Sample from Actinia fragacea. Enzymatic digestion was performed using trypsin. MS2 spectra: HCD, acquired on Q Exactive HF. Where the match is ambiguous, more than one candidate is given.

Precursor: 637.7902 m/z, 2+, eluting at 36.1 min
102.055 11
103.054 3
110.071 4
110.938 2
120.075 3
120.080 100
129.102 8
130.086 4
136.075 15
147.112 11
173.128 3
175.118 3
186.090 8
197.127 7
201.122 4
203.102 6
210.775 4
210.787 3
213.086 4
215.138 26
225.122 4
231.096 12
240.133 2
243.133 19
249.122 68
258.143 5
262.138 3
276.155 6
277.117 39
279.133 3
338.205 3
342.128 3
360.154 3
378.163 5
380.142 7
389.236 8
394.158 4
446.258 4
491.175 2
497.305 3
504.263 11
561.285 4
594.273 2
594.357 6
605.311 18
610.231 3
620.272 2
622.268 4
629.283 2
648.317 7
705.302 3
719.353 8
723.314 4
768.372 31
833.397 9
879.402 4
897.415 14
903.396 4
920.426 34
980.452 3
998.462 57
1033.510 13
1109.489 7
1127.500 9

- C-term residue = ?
  Residue: lysine (K).

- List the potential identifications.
  FETEYTDLEK
Assignment confidence: very high

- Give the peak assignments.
  120.080 -> imm. F | 249.122 -> a(2) | 998.462 -> y(8) | 277.117 -> b(2) | 768.372 -> y(6) | 215.138 -> LE-CO internal | 243.133 -> LE internal | 605.311 -> y(5) | 136.075 -> imm. Y | 897.415 -> y(7) | 231.096 -> ET internal | 504.263 -> y(4) | 147.112 -> y(1) | 102.055 -> imm. E | 1127.500 -> y(9) | 129.102 -> y(1)-H2O | 389.236 -> y(3) | 1109.489 -> y(9)-H2O | 380.142 -> YTD internal | 276.155 -> y(2) | 203.102 -> ET-CO internal | 258.143 -> y(2)-H2O | 378.163 -> b(3) | 213.086 -> ET-H2O internal | 879.402 -> y(7)-H2O | 225.122 -> LE-H2O internal | 394.158 -> TEY internal | 130.086 -> y(1)-NH3 | 360.154 -> b(3)-H2O | 980.452 -> y(8)-H2O

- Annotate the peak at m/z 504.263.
  The peak at m/z 504.263 is y(4): the last 4 residues (DLEK), charge 1+.